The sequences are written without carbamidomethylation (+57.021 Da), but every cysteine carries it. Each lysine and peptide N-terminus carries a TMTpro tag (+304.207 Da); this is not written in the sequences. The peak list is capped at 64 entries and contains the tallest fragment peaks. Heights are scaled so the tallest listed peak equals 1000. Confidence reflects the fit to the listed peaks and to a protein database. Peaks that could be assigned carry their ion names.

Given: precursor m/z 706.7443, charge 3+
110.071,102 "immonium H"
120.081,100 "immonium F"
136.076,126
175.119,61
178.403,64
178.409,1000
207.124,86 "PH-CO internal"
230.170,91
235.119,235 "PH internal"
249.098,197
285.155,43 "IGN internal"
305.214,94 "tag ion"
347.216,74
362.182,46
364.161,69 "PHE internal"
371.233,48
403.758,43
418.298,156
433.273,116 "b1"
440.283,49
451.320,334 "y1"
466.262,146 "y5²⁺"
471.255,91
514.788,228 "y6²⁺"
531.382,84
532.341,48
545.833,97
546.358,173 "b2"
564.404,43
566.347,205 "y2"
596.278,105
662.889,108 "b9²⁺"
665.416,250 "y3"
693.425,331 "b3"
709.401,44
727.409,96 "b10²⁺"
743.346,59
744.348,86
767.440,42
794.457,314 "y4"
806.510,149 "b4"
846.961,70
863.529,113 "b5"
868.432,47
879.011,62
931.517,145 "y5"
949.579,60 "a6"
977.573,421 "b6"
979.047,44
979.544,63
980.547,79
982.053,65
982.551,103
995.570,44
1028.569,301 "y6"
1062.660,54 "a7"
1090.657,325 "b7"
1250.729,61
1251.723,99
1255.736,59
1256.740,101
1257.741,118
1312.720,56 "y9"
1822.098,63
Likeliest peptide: QLFIGNLPHEVDK
Match probability: 99%
Modifications: only the fixed ones
Elemental formula: C85[13C]14H158N20[15N]4O26
Error: -0.9 ppm
Matched intensity: 56%
From protein: Ras GTPase-activating protein-binding protein 1 (G3BP1, Q13283)
Position in protein: 341-353
Taxon: Homo sapiens
Specificity: one end was not made by the enzyme
Order not fixed by the main ion series: none

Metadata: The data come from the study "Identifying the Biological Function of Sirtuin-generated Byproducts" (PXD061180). Species sampled: Homo sapiens. The proteins had been digested by trypsin. Recorded with HCD fragmentation (instrument: Orbitrap Fusion Lumos).